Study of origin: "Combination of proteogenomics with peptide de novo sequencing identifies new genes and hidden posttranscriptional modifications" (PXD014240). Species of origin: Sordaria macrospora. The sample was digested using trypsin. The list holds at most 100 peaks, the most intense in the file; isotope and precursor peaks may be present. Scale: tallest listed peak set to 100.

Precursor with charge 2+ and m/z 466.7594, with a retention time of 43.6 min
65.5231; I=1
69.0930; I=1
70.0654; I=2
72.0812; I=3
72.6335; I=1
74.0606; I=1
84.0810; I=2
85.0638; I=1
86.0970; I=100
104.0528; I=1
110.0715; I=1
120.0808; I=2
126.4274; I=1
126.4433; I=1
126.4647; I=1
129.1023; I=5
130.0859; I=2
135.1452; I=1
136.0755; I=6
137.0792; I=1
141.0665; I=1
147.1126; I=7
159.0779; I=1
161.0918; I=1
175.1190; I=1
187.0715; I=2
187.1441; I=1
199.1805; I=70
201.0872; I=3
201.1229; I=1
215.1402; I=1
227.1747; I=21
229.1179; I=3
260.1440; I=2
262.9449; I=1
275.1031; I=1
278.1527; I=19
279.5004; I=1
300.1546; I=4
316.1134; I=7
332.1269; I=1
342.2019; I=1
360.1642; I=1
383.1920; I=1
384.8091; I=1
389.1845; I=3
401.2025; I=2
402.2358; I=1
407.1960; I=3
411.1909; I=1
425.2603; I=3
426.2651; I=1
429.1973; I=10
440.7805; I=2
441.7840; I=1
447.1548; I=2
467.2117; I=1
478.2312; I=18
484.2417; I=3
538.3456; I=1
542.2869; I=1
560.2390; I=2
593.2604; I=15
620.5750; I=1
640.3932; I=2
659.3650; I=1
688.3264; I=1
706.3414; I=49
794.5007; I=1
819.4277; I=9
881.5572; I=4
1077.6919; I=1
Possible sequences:
  LLLDAEMK (confident)
PTMs: none
Molecular formula: C41H73N9O13S
Monoisotopic mass: 931.5049 Da
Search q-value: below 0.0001
Source protein: Glutathione S-transferase (SMACR_07466, A0A8S8ZD03)
Position in protein: 183-190
Protein's organism: Sordaria macrospora
Neutral mass: 931.504 Da
Ions assigned:
147.1126: y1 +K
278.1527: y2 +M
407.1960: y3 +E
478.2312: y4 +A
593.2604: y5 +D
706.3414: y6 +L
819.4277: y7 +L
227.1747: b2 +LL
129.1023: y1-H2O
130.0859: y1-NH3
260.1440: y2-H2O
389.1845: y3-H2O
688.3264: y6-H2O
199.1805: a2
159.0779: int DA-CO
187.0715: int DA
201.0872: int AE
201.1229: int LD-CO
229.1179: int LD
300.1546: int LDA
316.1134: int DAE
332.1269: int AEM
342.2019: int LLD
429.1973: int LDAE
447.1548: int DAEM
84.0810: imm(K-NH3)
86.0970: imm(L/I)
104.0528: imm(M)